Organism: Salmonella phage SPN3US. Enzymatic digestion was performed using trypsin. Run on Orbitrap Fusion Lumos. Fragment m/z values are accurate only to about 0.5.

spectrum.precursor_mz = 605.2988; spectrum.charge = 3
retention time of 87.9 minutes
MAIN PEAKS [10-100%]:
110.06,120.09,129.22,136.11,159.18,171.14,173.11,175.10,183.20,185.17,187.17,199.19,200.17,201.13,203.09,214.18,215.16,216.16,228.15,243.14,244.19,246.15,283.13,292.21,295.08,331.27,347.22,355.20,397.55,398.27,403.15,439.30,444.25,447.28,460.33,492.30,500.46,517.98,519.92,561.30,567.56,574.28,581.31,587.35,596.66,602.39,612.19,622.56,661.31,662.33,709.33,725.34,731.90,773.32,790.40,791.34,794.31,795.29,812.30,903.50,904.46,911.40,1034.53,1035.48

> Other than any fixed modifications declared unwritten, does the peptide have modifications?
Yes. On the peptide: oxidation on M1 and oxidation on M2.

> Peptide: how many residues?
The peptide has 16 residues.

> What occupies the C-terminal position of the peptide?
R, that is, arginine.

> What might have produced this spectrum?
M(+15.99)M(+15.99)PGYLSVLESNLTAR - 0.99

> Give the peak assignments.
120.09: a1
136.11: immonium Y
175.10: y1
228.15: y2-H2O
246.15: y2
295.08: b2
331.27: y6 2+
347.22: y3
447.28: b8-H2O 2+
460.33: y4
574.28: y5
612.19: b5
661.31: y6
662.33: y6 13C
725.34: b6 or b13-H2O 2+
773.32: y7-NH3
790.40: y7
791.34: y7 13C
794.31: b7-H2O
812.30: b7
903.50: y8
904.46: y8 13C
911.40: b8

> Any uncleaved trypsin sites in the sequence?
None.

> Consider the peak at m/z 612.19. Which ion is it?
The peak at m/z 612.19 is assigned to b5, which represents the first 5 residues (MMPGY), charge 1+.

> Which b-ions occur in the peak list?
b2, b5, b7 and b8.